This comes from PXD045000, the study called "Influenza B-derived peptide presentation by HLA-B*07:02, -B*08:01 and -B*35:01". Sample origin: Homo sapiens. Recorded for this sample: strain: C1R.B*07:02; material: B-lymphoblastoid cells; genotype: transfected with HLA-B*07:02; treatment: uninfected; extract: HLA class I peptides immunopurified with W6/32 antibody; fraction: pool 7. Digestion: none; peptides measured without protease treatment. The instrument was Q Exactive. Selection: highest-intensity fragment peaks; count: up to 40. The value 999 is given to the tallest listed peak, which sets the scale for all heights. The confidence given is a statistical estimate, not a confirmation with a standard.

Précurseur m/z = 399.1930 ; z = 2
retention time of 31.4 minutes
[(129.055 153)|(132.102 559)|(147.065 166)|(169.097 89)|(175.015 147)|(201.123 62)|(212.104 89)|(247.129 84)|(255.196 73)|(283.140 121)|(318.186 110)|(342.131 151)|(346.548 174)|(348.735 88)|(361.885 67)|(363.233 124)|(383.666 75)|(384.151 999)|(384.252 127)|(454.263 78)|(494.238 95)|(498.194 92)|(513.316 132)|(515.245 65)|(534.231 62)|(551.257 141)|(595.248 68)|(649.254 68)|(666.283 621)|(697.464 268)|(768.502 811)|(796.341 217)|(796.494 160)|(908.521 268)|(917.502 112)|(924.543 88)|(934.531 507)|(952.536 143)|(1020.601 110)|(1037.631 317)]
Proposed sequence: APNPGGGDL - 99%
Elemental formula: C33H52N10O13
Bond coverage: 5 of 8
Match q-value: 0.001
Order not fixed by the main ion series: A1-P2, P4-G6
Peak identities:
[(129.055 153) "unknown"|(132.102 559) "y1"|(147.065 166) "unknown"|(169.097 89) "b2"|(175.015 147) "unknown"|(201.123 62) "unknown"|(212.104 89) "int(PGG)"|(247.129 84) "y2"|(255.196 73) "unknown"|(283.140 121) "b3"|(318.186 110) "unknown"|(342.131 151) "unknown"|(346.548 174) "unknown"|(348.735 88) "unknown"|(361.885 67) "unknown"|(363.233 124) "unknown"|(383.666 75) "unknown"|(384.151 999) "int(PGGGD)"|(384.252 127) "unknown"|(454.263 78) "unknown"|(494.238 95) "b6"|(498.194 92) "unknown"|(513.316 132) "unknown"|(515.245 65) "y6"|(534.231 62) "b7-NH3"|(551.257 141) "b7"|(595.248 68) "unknown"|(649.254 68) "b8-NH3"|(666.283 621) "b8"|(697.464 268) "unknown"|(768.502 811) "unknown"|(796.341 217) "unknown"|(796.494 160) "unknown"|(908.521 268) "unknown"|(917.502 112) "unknown"|(924.543 88) "unknown"|(934.531 507) "unknown"|(952.536 143) "unknown"|(1020.601 110) "unknown"|(1037.631 317) "unknown"]